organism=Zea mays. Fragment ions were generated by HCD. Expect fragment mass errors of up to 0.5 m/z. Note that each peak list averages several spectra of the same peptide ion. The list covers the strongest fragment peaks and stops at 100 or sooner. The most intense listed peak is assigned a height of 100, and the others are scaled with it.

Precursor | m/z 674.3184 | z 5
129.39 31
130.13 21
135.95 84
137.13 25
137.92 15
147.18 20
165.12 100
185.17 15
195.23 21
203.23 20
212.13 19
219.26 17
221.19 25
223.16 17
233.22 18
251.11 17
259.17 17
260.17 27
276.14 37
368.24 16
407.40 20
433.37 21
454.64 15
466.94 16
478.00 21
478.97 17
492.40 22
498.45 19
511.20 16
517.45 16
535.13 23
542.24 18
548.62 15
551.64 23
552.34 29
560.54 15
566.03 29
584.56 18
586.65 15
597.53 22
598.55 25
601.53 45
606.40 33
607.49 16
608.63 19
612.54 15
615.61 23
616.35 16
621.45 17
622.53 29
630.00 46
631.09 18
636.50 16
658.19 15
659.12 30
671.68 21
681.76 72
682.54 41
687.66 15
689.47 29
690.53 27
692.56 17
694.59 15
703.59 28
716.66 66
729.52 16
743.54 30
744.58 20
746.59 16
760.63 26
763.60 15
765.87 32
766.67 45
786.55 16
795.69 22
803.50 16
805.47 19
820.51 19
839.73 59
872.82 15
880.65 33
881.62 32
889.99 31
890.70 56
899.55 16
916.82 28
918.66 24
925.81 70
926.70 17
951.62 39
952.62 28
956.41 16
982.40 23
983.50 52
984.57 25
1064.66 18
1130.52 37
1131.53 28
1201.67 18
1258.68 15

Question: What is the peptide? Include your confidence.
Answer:
  M[Oxidation]QPGYDHSYYFIATFVDDHIAHHAQFLK (99%)

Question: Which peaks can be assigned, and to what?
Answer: 130.13: y(1)-NH3; 147.18: y(1); 259.17: b(2)-NH3; 260.17: y(2); 276.14: b(2); 407.40: y(3); 466.94: b(8)++; 517.45: y(4)-H2O; 601.53: y(10)++; 606.40: y(5); 607.49: y(5) M+1; 630.00: b(10)++; 659.12: y(11)++; 703.59: b(11)++; 716.66: y(12)++; 743.54: y(6); 839.73: y(14)++; 880.65: y(7); 889.99: y(15)++; 925.81: y(16)++; 951.62: y(8); 952.62: y(8) M+1; 1064.66: y(9); 1201.67: y(10)

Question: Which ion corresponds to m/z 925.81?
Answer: That peak, m/z 925.81, is y(16)++: the last 16 residues (ATFVDDHIAHHAQFLK), charge 2+.